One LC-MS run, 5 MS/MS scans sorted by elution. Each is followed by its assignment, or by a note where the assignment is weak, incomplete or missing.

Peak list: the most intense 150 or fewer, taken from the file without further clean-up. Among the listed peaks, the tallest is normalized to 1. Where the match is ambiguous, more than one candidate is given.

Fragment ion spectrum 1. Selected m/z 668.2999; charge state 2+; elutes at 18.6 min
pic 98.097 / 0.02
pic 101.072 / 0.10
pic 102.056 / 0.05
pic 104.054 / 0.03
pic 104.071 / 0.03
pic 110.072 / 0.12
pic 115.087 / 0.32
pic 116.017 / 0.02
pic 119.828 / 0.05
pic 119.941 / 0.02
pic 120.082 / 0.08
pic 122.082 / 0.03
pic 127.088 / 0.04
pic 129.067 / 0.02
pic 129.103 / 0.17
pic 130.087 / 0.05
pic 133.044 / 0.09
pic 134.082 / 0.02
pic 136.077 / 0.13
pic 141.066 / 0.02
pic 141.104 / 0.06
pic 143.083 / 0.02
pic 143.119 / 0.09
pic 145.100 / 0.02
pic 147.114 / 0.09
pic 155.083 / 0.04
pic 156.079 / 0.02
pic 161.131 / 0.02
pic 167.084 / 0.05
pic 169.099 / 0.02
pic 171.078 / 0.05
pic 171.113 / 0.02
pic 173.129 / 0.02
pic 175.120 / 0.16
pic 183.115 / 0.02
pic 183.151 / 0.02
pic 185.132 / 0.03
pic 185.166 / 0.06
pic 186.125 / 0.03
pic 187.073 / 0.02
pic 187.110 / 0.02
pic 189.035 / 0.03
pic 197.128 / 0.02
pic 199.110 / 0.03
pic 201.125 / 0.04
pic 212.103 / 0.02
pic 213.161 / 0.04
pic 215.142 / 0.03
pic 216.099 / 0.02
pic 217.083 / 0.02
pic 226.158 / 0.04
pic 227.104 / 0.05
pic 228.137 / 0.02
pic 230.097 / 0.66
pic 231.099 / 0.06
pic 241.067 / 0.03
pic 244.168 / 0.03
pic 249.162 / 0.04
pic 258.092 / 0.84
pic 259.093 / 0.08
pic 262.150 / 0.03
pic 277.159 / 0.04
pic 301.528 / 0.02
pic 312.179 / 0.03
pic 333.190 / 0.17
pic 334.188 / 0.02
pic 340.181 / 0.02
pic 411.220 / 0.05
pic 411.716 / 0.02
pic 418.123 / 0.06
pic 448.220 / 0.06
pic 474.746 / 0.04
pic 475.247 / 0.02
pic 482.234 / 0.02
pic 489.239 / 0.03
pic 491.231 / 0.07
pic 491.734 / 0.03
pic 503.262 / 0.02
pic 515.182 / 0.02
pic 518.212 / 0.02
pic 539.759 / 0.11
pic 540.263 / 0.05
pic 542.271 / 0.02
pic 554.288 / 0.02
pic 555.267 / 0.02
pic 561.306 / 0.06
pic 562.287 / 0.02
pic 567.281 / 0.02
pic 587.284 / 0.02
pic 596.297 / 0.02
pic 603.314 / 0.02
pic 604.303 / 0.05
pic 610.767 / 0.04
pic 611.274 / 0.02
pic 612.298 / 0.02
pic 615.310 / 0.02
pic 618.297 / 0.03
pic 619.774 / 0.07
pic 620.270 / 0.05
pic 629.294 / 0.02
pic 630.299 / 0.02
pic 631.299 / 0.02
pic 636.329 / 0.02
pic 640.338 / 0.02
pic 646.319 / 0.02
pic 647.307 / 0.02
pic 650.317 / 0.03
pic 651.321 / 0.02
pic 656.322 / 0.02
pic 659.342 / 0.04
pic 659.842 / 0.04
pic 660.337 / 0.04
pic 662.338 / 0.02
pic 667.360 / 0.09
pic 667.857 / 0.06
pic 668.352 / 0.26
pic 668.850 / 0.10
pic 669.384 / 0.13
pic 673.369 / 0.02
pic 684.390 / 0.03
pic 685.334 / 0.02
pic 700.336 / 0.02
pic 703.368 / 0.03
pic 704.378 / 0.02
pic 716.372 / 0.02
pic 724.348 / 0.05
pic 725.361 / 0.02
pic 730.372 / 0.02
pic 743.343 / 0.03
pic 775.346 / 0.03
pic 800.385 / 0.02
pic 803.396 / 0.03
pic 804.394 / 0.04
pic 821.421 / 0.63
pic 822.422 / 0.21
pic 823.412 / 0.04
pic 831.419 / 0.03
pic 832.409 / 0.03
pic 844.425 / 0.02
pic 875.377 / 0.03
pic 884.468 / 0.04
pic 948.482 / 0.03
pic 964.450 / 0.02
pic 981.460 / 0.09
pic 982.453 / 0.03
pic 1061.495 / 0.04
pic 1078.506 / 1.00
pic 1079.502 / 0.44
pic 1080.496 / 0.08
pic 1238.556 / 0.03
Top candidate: PC[Carbamidomethyl]PC[Carbamidomethyl]PYIDASR
Confidence: near certain
Also possible: -
PTMs: carbamidomethylation on C2 and carbamidomethylation on C4
Chemical formula: C56H86N16O18S2
Matched intensity: 56%
Ions assigned: 133.044: Imm-C(cam) | 136.077: Imm-Y | 175.120: y1 | 187.073: internal DA | 230.097: a2 | 231.099: a2 iso1 | 249.162: internal YI-CO | 258.092: b2 | 259.093: b2 iso1 | 262.150: y2 | 277.159: internal YI | 333.190: y3 | 411.220: y7++ | 418.123: internal C[Carbamidomethyl]PC[Carbamidomethyl] | 448.220: y4 | 482.234: y8-H2O++ | 489.239: internal PYID | 491.231: y8++ | 491.734: y8++ iso1 | 515.182: b4 | 518.212: internal PC[Carbamidomethyl]PY | 539.759: y9++ | 540.263: y9++ iso1 | 561.306: y5 | 610.767: y10-H2O++ | 611.274: y10-H2O++ iso1 | 619.774: y10++ | 631.299: internal PC[Carbamidomethyl]PYI | 647.307: internal PYIDAS | 803.396: y7-H2O | 804.394: y7-NH3 | 821.421: y7 | 822.422: y7 iso1 | 981.460: y8 | 1061.495: y9-NH3 | 1078.506: y9 | 1079.502: y9 iso1 | 1238.556: y10

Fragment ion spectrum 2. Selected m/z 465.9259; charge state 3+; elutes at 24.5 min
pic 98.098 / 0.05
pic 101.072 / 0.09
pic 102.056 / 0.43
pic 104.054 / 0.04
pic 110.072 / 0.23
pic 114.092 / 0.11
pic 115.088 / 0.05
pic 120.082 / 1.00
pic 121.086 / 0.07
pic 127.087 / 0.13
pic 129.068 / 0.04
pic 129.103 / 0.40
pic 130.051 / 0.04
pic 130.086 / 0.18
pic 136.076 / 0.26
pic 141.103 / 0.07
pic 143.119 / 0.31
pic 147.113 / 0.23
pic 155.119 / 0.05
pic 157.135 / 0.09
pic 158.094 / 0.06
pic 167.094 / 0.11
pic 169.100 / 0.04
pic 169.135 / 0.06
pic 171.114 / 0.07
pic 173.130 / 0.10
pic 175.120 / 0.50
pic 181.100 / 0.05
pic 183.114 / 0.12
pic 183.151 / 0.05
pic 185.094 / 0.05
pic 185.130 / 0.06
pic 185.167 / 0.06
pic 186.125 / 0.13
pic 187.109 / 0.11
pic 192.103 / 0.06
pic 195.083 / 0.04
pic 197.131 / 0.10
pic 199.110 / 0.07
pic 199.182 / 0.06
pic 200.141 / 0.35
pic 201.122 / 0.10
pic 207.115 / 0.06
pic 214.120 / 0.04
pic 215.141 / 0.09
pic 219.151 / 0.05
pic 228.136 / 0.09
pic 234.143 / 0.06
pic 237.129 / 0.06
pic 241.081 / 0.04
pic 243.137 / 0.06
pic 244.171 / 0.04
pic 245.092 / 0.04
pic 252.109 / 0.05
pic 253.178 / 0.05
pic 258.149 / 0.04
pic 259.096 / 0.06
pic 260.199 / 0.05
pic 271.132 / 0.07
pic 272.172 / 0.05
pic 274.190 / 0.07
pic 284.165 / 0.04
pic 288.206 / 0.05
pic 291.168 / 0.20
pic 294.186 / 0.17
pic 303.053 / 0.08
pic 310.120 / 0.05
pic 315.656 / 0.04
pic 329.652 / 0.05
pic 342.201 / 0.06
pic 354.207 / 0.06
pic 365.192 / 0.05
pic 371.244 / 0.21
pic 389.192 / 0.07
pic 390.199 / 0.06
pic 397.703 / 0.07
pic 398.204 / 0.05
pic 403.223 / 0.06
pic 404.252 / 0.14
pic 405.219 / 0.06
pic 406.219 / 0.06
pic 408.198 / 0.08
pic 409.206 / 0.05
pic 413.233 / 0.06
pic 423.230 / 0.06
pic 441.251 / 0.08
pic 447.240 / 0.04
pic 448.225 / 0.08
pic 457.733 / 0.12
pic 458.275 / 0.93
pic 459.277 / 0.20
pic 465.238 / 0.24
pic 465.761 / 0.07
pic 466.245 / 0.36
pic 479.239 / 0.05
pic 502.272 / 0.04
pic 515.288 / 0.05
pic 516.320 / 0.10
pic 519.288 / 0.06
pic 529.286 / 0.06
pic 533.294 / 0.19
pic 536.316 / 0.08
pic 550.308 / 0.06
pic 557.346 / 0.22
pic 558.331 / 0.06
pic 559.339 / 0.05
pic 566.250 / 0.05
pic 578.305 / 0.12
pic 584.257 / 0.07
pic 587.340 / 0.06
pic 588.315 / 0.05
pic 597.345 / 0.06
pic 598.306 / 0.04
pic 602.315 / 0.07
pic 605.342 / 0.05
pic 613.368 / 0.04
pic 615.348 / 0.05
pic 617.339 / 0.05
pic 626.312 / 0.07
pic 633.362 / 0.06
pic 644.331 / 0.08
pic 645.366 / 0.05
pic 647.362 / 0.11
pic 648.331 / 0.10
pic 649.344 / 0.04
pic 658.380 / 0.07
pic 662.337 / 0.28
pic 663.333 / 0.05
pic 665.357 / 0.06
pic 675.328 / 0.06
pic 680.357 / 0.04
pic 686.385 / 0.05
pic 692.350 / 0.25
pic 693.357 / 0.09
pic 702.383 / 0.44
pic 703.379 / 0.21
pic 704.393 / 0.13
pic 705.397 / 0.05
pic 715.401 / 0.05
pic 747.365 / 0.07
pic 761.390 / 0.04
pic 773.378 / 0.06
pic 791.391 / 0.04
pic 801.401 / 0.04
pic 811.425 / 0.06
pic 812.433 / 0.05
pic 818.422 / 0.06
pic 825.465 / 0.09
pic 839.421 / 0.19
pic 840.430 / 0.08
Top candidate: NVH[Carbamidomethyl]GINFVSPVR
Confidence: toss-up
Also possible: [Carbamidomethyl]-NVHGINFVSPVR (long shot)
Ions assigned (first sequence): 110.072: Imm-H | 120.082: Imm-F | 121.086: Imm-F iso1 | 158.094: y1-NH3 | 175.120: y1 | 186.125: y3++ | 214.120: b2 | 274.190: y2 | 371.244: y3 | 408.198: b3 | 441.251: y4-NH3 | 458.275: y4 | 459.277: y4 iso1 | 479.239: internal H[Carbamidomethyl]GIN | 557.346: y5 | 578.305: b5 | 602.315: b11-H2O++ | 675.328: b6-NH3 | 692.350: b6 | 693.357: b6 iso1 | 811.425: a7 | 812.433: a7 iso1 | 839.421: b7 | 840.430: b7 iso1

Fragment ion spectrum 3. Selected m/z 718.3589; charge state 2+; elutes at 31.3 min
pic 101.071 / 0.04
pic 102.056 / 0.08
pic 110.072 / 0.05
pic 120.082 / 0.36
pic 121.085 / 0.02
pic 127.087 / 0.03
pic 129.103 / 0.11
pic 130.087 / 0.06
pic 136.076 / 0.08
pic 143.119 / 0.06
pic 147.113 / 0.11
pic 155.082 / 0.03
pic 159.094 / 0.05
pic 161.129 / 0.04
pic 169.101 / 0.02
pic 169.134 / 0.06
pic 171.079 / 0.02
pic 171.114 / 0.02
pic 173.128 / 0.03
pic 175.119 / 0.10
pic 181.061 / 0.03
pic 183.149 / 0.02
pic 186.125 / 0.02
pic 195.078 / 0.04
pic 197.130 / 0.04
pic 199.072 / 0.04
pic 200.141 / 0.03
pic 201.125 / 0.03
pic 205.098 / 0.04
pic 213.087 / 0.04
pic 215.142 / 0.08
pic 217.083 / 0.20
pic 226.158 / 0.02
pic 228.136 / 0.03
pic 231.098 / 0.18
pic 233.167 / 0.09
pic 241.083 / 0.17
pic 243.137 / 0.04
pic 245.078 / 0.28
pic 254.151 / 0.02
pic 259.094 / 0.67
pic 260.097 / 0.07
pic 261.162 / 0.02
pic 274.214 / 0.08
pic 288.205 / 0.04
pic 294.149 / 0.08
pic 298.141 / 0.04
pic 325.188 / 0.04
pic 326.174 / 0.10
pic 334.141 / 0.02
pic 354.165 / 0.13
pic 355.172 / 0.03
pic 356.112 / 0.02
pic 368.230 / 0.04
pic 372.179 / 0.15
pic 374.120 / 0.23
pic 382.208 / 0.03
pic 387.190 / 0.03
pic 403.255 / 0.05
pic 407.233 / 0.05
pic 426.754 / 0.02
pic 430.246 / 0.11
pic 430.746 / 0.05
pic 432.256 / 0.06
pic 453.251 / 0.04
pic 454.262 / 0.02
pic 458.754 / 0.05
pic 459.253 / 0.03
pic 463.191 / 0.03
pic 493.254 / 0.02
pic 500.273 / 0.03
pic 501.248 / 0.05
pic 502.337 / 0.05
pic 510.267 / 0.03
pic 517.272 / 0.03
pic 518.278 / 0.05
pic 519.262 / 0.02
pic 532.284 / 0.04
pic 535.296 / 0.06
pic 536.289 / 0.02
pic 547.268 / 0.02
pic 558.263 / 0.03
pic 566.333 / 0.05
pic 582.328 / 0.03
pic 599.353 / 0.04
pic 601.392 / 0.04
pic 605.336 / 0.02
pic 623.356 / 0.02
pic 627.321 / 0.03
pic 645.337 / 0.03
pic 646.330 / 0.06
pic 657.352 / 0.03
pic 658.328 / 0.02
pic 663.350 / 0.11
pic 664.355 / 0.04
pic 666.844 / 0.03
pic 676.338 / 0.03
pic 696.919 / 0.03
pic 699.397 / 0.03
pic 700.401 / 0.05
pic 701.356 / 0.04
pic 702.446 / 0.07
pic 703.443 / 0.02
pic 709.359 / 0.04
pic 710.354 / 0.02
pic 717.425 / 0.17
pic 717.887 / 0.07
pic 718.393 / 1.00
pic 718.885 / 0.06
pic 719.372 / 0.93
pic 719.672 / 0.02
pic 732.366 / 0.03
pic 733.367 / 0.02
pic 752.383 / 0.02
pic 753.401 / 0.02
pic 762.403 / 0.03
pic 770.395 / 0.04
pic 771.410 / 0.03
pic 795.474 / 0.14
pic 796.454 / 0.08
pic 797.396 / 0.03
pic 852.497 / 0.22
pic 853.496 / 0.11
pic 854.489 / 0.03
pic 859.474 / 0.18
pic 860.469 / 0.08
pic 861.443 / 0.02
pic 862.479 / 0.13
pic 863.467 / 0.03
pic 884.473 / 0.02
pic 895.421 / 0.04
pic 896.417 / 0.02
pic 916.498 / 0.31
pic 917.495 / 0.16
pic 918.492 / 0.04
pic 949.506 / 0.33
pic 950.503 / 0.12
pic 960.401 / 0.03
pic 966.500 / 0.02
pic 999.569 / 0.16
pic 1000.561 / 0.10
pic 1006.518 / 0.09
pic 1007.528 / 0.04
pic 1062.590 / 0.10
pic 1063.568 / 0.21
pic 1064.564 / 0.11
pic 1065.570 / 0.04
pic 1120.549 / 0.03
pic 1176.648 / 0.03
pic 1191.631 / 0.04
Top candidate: DEELSC[Carbamidomethyl]TVVE[Methyl]LK
Confidence: toss-up
Also possible: DEELSC[Carbamidomethyl]TVVELK[Methyl] (long shot)
Ions assigned (first sequence): 102.056: Imm-E | 129.103: y1-H2O | 130.087: y1-NH3 | 147.113: y1 | 217.083: a2 | 245.078: b2 | 354.165: internal EEL-H2O | 355.172: internal EEL-H2O iso1 | 356.112: b3-H2O | 372.179: internal EEL | 374.120: b3 | 403.255: y3 | 601.392: y5 | 702.446: y6 | 703.443: y6 iso1 | 862.479: y7 | 949.506: y8 | 950.503: y8 iso1 | 1062.590: y9 | 1191.631: y10

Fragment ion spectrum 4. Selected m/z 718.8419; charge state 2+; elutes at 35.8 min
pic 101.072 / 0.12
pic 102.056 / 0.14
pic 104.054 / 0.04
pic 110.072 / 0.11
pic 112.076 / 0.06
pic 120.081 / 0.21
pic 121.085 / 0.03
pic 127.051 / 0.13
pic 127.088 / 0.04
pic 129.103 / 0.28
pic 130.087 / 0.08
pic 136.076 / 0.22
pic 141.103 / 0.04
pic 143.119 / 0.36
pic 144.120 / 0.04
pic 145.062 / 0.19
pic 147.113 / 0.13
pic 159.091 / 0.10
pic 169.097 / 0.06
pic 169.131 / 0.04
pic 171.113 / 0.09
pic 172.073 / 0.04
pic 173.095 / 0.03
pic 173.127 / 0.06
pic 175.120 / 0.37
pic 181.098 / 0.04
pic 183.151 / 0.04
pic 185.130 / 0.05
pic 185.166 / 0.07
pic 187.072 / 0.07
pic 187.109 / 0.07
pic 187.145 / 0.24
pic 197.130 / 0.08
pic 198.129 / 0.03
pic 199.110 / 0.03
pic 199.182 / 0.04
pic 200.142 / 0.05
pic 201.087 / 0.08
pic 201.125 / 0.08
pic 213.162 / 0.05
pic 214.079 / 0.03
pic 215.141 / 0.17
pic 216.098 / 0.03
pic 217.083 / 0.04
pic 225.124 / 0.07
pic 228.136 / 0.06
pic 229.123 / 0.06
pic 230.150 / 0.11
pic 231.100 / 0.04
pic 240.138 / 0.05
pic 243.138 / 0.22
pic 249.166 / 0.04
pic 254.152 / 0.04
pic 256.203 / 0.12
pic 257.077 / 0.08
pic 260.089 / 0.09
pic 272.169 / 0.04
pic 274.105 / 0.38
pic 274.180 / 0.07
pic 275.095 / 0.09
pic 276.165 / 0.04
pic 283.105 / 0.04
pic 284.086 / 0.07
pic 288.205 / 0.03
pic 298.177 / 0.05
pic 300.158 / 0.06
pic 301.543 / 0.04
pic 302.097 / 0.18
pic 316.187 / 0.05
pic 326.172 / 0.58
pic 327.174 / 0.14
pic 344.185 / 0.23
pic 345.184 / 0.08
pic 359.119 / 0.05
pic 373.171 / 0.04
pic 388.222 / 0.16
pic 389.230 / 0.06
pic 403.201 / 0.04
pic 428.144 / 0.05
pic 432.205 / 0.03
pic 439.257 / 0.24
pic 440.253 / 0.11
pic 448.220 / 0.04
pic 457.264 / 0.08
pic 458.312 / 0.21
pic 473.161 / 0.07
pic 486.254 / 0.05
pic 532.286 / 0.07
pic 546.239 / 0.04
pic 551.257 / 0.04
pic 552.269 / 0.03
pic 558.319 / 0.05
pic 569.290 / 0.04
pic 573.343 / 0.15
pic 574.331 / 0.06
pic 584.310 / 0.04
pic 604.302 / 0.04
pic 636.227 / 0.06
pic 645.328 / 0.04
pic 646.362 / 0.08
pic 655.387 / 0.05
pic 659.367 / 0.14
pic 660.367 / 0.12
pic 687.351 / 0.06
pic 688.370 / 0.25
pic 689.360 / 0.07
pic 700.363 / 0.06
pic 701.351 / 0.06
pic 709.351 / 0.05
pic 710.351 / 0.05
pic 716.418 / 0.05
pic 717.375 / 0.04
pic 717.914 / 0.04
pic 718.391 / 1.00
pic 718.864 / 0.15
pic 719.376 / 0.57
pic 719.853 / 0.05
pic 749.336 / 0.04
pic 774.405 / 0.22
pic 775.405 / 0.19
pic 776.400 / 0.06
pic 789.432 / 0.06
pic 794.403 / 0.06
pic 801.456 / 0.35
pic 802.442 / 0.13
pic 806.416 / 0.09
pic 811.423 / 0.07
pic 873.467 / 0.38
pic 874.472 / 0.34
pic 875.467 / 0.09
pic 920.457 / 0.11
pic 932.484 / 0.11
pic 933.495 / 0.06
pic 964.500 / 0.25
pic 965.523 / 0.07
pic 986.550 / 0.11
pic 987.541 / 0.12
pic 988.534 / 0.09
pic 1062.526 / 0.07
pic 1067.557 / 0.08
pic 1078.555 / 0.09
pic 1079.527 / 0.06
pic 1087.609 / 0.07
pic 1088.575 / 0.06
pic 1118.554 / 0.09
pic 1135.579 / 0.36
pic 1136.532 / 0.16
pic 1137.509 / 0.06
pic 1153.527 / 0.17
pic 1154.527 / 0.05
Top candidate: [Carbamidomethyl]-DEGNYLDDALVR
Confidence: toss-up
Also possible: DE[Carbamidomethyl]GNYLDDALVR (long shot); D[Carbamidomethyl]EGNYLDDALVR (long shot)
Ions assigned (first sequence): 102.056: Imm-E | 136.076: Imm-Y | 145.062: a1 | 175.120: y1 | 274.105: a2 | 284.086: b2-H2O | 300.158: internal DAL | 302.097: b2 | 359.119: b3 | 448.220: internal GNYL | 458.312: y4 | 473.161: b4 | 573.343: y5 | 636.227: b5 | 688.370: y6 | 801.456: y7 | 964.500: y8 | 1078.555: y9 | 1118.554: y10-NH3 | 1135.579: y10

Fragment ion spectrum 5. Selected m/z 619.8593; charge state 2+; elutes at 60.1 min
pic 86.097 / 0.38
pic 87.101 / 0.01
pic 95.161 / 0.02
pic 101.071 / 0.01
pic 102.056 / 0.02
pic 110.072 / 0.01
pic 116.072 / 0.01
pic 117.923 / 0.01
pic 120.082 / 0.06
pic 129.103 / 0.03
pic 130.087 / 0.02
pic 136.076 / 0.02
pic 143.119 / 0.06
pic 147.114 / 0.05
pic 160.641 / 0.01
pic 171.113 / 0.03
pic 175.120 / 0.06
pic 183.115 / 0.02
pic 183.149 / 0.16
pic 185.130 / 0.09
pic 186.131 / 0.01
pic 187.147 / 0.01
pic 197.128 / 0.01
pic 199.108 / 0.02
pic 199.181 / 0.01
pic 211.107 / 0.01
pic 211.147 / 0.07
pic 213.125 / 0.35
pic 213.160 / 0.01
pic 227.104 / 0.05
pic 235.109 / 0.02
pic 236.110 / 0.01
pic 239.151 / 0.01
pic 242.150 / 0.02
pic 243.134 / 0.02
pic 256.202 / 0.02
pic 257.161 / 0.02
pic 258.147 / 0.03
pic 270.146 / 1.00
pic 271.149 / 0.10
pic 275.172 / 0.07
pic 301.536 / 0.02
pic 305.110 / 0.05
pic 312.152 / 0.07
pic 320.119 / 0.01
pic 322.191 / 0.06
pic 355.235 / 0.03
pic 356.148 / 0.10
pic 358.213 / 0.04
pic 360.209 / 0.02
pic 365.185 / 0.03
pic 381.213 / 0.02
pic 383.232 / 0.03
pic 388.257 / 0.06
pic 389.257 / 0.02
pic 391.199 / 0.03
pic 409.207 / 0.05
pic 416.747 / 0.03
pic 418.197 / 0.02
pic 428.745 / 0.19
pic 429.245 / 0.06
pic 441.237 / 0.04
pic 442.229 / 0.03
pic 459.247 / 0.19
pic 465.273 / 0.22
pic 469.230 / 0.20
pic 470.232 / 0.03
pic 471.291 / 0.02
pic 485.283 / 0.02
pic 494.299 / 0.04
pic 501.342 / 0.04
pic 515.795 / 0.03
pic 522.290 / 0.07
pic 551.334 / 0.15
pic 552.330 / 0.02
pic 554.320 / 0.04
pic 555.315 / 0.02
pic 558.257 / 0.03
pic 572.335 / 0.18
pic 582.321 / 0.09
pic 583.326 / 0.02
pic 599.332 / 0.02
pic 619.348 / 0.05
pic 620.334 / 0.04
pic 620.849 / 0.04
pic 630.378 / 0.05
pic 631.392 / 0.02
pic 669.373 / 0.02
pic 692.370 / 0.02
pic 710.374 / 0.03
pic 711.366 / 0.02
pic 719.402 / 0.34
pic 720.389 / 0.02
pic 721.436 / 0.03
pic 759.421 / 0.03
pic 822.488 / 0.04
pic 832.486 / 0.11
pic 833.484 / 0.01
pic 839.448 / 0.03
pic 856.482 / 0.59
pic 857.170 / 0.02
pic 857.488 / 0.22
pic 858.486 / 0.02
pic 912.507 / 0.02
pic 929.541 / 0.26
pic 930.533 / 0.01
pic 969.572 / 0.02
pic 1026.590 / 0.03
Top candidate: [Formyl]-AIGLPEELIQK
Confidence: very likely
Also possible: -
PTMs: formylation on the N-terminus
Chemical formula: C56H95N13O18
Matched intensity: 58%
Ions assigned: 86.097: Imm-L/I | 87.101: Imm-L/I iso1 | 101.071: Imm-Q | 102.056: Imm-E | 129.103: y1-H2O | 130.087: y1-NH3 | 143.119: internal IG-CO | 147.114: y1 | 171.113: internal IG | 183.149: internal LP-CO | 185.130: a2 | 199.108: internal PE-CO | 211.147: internal LP | 213.125: b2 | 227.104: internal PE | 242.150: a3 | 243.134: internal EL | 257.161: y2-H2O | 258.147: y2-NH3 | 270.146: b3 | 271.149: b3 iso1 | 275.172: y2 | 355.235: a4 | 356.148: internal PEE | 383.232: b4 | 388.257: y3 | 389.257: y3 iso1 | 428.745: y7++ | 429.245: y7++ iso1 | 469.230: internal LPEE | 470.232: internal LPEE iso1 | 485.283: y8++ | 501.342: y4 | 710.374: internal PEELIQ | 759.421: y6 | 839.448: y7-NH3 | 856.482: y7 | 857.488: y7 iso1 | 858.486: y7 iso2 | 969.572: y8 | 1026.590: y9

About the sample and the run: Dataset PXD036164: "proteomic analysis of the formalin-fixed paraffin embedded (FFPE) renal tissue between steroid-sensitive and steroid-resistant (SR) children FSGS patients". The sample originates from Homo sapiens. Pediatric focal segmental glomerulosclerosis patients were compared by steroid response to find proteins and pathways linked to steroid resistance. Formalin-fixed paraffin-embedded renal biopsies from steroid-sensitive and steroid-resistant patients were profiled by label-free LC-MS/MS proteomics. FFPE sections deparaffinized (xylene, ethanol series), lysed/reduced/alkylated at 99°C, trypsin digested, C18 desalted; EASY-nLC 1200 C18 75 min gradient on Q Exactive HF-X, DDA, HCD. The digest was prepared with trypsin. Tandem mass spectra were obtained by HCD.